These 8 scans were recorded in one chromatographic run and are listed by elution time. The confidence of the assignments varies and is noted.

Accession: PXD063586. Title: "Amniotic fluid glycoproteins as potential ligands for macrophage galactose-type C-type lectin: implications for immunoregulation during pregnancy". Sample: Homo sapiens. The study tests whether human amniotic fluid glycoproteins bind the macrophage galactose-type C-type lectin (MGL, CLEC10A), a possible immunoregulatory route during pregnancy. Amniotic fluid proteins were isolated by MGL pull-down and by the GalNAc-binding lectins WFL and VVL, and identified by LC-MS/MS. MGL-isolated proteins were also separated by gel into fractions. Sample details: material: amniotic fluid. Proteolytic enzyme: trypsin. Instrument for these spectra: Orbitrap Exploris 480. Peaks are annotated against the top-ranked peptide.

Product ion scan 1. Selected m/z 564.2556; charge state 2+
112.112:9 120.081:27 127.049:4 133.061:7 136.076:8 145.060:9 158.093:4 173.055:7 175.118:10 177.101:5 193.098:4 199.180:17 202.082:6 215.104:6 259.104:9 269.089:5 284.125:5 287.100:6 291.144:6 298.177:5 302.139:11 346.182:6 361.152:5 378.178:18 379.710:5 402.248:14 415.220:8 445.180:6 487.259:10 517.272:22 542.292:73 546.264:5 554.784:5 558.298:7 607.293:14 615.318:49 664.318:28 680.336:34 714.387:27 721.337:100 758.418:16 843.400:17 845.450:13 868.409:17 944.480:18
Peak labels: 175.118 y1, 868.409 y8, 145.060 b2, 202.082 b3, 259.104 b4, 158.093 y1-17, 127.049 b2-18
Likeliest peptide: SGGGC[Methylthio]SGSLSLR picked at isotope +1 (weak, 60%)

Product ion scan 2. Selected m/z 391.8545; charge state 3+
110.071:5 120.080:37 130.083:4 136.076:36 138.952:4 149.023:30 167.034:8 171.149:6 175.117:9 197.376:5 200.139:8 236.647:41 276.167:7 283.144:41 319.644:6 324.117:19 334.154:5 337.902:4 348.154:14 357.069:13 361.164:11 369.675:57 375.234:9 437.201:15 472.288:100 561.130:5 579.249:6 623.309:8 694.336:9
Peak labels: 175.117 y1, 324.117 y2, 437.201 y3, 623.309 y5, 694.336 y6, 319.644 b6^2, 200.139 a2, 110.071 H immonium
Likeliest peptide: NIDHASVIC[Methylthio]R (strong, 90%)
Share of listed intensity explained: 15%; Cleavages seen: 6 of 9

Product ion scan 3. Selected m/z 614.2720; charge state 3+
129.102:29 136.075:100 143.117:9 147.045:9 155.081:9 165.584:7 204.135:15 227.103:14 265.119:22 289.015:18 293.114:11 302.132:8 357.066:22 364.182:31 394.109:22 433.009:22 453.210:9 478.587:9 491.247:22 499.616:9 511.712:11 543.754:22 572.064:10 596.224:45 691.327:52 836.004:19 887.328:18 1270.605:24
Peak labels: 204.135 y2, 491.247 y5, 691.327 y7, 1270.605 y12, 293.114 b2, 129.102 y1-18, 302.132 y6-17^2, 265.119 a2, 155.081 internal PG, 136.075 Y immonium
Likeliest peptide: YEC[Methylthio]KPGYYVAESAEGK picked at isotope +1 (strong, 90%)
Share of listed intensity explained: 49%; Cleavages seen: 5 of 15

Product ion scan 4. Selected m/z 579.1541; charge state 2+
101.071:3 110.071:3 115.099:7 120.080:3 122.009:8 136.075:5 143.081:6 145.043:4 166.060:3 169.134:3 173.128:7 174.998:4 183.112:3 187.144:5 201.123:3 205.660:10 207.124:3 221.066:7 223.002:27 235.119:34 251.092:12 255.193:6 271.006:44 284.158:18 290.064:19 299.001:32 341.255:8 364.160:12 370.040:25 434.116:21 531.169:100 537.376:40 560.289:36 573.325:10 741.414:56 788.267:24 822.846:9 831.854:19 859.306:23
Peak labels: 434.116 y3, 531.169 y4, 788.267 y7, 859.306 y8, 299.001 b2, 370.040 b3, 122.009 a1, 271.006 a2, 143.081 internal AA, 207.124 internal PH-28, 235.119 internal PH, 364.160 internal PHE, 110.071 H immonium
Likeliest peptide: C[Methylthio]C[Methylthio]AAADPHEC[Methylthio] (weak, 50%)

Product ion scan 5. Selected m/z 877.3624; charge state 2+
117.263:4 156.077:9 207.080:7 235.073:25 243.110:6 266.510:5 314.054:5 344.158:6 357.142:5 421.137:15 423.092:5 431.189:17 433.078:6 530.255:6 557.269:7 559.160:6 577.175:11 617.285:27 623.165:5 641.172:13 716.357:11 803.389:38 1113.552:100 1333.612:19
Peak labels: 156.077 y1, 243.110 y2, 344.158 y3, 431.189 y4, 530.255 y5, 617.285 y6, 716.357 y7, 803.389 y8, 1113.552 y11, 235.073 b2, 421.137 b4, 641.172 b6, 357.142 b4-64, 577.175 b6-64, 623.165 b6-18, 207.080 a2
Likeliest peptide: M[Oxidation]SGEC[Methylthio]APNVSVSVSTSH (very strong, 99%)
Share of listed intensity explained: 84%; Cleavages seen: 11 of 16

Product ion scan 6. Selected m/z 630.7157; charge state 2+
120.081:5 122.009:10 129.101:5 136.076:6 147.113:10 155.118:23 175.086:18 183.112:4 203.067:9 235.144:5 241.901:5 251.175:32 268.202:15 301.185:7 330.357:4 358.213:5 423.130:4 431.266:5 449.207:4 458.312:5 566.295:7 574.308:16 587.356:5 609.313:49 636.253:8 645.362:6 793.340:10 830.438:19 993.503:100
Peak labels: 147.113 y1, 301.185 y3, 358.213 y4, 636.253 y6, 203.067 b2, 129.101 y1-18
Likeliest peptide: DSC[Methylthio]DGVEC[Methylthio]GPGK picked at isotope +2 (strong, 85%)
Share of listed intensity explained: 11%; Cleavages seen: 5 of 11

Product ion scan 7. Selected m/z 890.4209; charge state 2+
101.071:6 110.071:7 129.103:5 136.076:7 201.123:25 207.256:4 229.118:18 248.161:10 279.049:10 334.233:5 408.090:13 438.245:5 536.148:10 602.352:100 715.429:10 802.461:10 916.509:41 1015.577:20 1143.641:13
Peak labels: 248.161 y2, 602.352 y6, 715.429 y7, 802.461 y8, 916.509 y9, 1015.577 y10, 1143.641 y11, 229.118 b2, 129.103 y1-18, 201.123 a2, 279.049 internal C[Methylthio]E, 408.090 internal C[Methylthio]EE, 536.148 internal C[Methylthio]EEQ, 101.071 Q immonium
Likeliest peptide: DIC[Methylthio]EEQVNSLPGSITK picked at isotope +1 (very strong, 99%)
Share of listed intensity explained: 91%; Cleavages seen: 8 of 15

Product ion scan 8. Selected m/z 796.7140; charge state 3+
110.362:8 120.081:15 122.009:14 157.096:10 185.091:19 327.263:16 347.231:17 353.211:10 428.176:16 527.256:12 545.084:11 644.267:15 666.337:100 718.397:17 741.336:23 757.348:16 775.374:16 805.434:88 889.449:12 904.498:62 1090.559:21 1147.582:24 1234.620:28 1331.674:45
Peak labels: 347.231 y3, 718.397 y6, 805.434 y7, 904.498 y8, 1090.559 y10, 1147.582 y11, 1234.620 y12, 1331.674 y13, 666.337 y13^2, 775.374 b7-18, 157.096 internal PS-28, 185.091 internal PS, 428.176 internal PSGGE, 120.081 F immonium
Likeliest peptide: ETTFNSLLC[Methylthio]PSGGEVSEELSLK picked at isotope +2 (strong, 90%)
Share of listed intensity explained: 78%; Cleavages seen: 8 of 21